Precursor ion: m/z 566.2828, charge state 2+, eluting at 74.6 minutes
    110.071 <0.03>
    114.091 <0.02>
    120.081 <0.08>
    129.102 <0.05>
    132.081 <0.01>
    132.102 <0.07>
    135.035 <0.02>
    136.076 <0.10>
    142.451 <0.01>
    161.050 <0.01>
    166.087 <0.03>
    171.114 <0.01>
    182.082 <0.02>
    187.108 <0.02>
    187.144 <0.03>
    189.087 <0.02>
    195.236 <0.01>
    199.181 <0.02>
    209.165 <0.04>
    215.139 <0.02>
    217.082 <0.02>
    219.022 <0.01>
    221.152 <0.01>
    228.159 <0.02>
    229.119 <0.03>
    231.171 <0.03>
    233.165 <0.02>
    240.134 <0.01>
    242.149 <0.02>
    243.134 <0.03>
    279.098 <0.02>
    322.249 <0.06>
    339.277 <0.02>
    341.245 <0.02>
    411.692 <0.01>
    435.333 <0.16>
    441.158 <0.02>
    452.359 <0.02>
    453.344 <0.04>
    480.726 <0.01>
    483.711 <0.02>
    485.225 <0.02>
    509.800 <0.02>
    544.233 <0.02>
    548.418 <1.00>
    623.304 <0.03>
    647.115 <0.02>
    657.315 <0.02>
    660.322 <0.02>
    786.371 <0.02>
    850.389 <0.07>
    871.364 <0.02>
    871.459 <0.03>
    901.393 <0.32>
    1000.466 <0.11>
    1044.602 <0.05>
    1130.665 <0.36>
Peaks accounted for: 132.102 y_1 +L, 231.171 y_2 +V, 243.134 b_2 +LE, 544.233 b_4 +DW, 657.315 b_5 +I, 786.371 b_6 +E, 901.393 b_7 +D, 1000.466 b_8 +V, 114.091 y_1-H2O, 215.139 a_2
Peptide matches:
1) LEDWIEDVL | toss-up, 50%
2) LEDWLEDVL | toss-up, 50%
The I/L forms fit the peaks equally well.
Precursor neutral mass: 1130.551 Da

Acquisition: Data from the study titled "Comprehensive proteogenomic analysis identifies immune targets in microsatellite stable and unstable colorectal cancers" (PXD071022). The analysed material came from Homo sapiens. No protease was added before measurement. Run on Orbitrap Ascend.